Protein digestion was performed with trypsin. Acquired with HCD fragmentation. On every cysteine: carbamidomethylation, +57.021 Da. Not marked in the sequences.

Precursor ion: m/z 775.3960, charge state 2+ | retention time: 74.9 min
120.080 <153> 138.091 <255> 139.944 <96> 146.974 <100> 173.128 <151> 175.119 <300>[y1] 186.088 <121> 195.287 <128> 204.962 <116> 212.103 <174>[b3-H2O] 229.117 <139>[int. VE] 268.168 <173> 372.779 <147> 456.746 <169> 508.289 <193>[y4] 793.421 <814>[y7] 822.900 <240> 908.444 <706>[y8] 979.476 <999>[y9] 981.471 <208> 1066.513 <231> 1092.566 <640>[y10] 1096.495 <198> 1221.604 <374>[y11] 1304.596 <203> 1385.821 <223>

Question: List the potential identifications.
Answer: GATVELADGVEGYLR
Posterior probability: 0.99

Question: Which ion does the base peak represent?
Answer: m/z 979.476 is due to y9, that is, the last 9 residues (ADGVEGYLR), charge 1+.